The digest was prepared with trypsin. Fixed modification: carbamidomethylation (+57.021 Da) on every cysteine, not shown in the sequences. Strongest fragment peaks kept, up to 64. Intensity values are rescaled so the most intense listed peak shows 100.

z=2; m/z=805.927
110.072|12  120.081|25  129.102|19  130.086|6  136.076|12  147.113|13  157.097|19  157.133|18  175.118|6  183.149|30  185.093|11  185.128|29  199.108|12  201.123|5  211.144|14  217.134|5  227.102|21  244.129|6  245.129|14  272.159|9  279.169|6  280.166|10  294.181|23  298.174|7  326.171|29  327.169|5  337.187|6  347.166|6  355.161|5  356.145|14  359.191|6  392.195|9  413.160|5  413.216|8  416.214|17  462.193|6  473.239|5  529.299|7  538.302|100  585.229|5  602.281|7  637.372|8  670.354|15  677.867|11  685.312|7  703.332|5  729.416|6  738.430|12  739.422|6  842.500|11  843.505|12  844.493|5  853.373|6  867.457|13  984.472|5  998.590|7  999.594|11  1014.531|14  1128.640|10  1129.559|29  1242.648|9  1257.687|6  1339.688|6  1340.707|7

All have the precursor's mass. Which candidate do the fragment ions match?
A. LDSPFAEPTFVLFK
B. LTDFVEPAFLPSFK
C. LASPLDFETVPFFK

It is C, LASPLDFETVPFFK.

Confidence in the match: firm, 99%
Peak labels:
m/z 147.113: y1
m/z 294.181: y2
m/z 538.302: y4
m/z 637.372: y5
m/z 738.430: y6
m/z 867.457: y7
m/z 1014.531: y8
m/z 1129.559: y9
m/z 1242.648: y10
m/z 1339.688: y11
m/z 670.354: y11++
m/z 185.128: b2
m/z 272.159: b3
m/z 129.102: y1-H2O
m/z 130.086: y1-NH3
m/z 157.133: a2
m/z 157.097: internal-SP-CO
m/z 183.149: internal-PL-CO
m/z 185.093: internal-SP
m/z 201.123: internal-TV
m/z 211.144: internal-PL
m/z 217.134: internal-PF-CO
m/z 245.129: internal-PF
m/z 280.166: internal-SPL-H2O
m/z 298.174: internal-SPL
m/z 326.171: internal-PLD
m/z 392.195: internal-PFF
m/z 473.239: internal-PLDF
m/z 602.281: internal-PLDFE
m/z 703.332: internal-PLDFET
m/z 120.081: immonium F